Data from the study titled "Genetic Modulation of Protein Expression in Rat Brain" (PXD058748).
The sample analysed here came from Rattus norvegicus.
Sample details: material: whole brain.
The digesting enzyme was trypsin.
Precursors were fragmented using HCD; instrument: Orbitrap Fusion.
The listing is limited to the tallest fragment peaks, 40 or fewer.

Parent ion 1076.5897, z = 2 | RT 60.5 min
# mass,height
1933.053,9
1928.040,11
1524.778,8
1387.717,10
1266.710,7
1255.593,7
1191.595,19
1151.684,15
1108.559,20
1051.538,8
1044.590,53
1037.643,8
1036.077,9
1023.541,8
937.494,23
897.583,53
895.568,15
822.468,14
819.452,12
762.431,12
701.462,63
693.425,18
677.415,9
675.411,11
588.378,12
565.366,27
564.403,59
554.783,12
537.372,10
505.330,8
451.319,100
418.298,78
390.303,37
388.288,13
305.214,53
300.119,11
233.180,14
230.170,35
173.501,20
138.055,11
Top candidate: [+304.2071]-LFQEDNGM[+15.9949]PVHLK[+304.2071], confident, 99%
PTMs: a TMTpro tag on the N-terminus, oxidation on M8 and a TMTpro tag on K13; Chemical formula: C84[13C]14H156N20[15N]4O27S; Calculated mass: 2151.1644 Da; Intensity explained: 77%; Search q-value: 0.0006
Labelled peaks: 305.214 [whole tag] | 390.303 [a1] | 418.298 [b1] | 451.319 [y1] | 537.372 [a2] | 564.403 [y2] | 565.366 [b2] | 675.411 [b3-H2O] | 693.425 [b3] | 701.462 [y3] | 822.468 [b4] | 897.583 [y5] | 937.494 [b5] | 1023.541 [a6] | 1037.643 [y7-CH4SO] | 1044.590 [precursor-CH4SO²⁺] | 1051.538 [b6] | 1108.559 [b7] | 1151.684 [y8-CH4SO] | 1191.595 [b8-CH4SO] | 1255.593 [b8] | 1266.710 [y9-CH4SO] | 1387.717 [b10-CH4SO] | 1524.778 [b11-CH4SO]